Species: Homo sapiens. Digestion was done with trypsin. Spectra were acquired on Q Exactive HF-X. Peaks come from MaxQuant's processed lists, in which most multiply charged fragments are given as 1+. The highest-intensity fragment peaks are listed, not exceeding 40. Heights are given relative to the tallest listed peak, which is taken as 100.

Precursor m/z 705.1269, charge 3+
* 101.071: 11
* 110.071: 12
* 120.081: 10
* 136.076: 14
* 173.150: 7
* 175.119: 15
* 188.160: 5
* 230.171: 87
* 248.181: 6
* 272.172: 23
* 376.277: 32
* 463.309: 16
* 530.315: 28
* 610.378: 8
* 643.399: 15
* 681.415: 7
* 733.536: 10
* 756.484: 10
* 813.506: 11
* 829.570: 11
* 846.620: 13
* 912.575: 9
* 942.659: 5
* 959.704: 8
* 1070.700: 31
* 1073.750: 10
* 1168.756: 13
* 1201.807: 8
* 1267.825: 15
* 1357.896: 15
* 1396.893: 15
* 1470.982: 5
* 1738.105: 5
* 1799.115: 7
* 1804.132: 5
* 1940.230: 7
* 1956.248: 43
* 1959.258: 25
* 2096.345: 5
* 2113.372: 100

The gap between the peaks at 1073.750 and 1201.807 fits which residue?
The match is glutamine (Q): gap 128.057, residue mass 128.059.

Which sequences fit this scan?
GK(tmt)DLIGVQNLLK(tmt)K(tmt)
Match confidence: 0.99

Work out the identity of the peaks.
m/z 2113.372: prec
m/z 230.171: intact tag
m/z 376.277: y1
m/z 530.315: b3
m/z 643.399: b4
m/z 1357.896: y8
m/z 846.620: y3
m/z 813.506: b6
m/z 101.071: imm Q
m/z 733.536: y2
m/z 1073.750: y5
m/z 756.484: b5
m/z 912.575: b7
m/z 959.704: y4
m/z 1201.807: y6
m/z 1738.105: b12
m/z 1470.982: y9

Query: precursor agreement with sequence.
From the calculated m/z, 705.1274, an error of -0.7 ppm follows.

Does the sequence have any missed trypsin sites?
The peptide has 2, after K2 and K12.

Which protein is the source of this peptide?
Spectrin alpha chain, non-erythrocytic 1 (SPTAN1, Q13813), residues 813 to 825.

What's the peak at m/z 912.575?
The peak at m/z 912.575 is assigned to b7, which represents the first 7 residues (GKDLIGV), charge 1+.